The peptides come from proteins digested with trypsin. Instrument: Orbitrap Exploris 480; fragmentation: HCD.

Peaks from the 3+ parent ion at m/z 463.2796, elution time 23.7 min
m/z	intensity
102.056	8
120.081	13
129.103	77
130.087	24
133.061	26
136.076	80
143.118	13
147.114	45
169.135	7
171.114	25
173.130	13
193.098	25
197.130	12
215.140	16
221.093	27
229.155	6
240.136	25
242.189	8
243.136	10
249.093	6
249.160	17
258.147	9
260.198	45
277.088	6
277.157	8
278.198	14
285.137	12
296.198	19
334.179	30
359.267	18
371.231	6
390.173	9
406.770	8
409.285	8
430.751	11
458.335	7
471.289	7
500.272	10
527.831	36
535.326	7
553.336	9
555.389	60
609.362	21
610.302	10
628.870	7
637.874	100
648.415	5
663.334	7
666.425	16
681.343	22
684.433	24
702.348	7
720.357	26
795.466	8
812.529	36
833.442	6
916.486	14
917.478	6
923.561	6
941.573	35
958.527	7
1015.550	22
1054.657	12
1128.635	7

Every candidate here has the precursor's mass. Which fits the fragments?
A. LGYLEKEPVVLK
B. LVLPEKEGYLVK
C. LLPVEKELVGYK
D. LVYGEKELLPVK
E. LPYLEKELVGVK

A = LGYLEKEPVVLK.

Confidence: very strong, 99%
Fragment matches: 102.056 E immonium, 129.103 y_1-H2O+, 130.087 y_1-NH3+, 136.076 Y immonium, 143.118 a_2+, 147.114 y_1+, 169.135 internal PV-CO, 171.114 b_2+, 193.098 internal GY-CO, 197.130 internal PV, 215.140 internal LE-CO, 221.093 internal GY, 240.136 internal EK-H2O, 242.189 y_2-H2O+, 243.136 internal LE, 249.160 internal YL-CO, 258.147 internal EK, 260.198 y_2+, 277.157 internal YL, 278.198 y_5++, 296.198 internal PVV, 334.179 b_3+, 359.267 y_3+, 371.231 internal LEK, 406.770 y_7++, 409.285 internal PVVL, 458.335 y_4+, 471.289 y_8++, 500.272 internal LEKE, 527.831 y_9++, 555.389 y_5+, 609.362 y_10++, 628.870 y_11-H2O++, 637.874 y_11++, 666.425 y_6-H2O+, 684.433 y_6+, 812.529 y_7+, 833.442 b_7+, 923.561 y_8-H2O+, 941.573 y_8+, 1054.657 y_9+, 1128.635 b_10+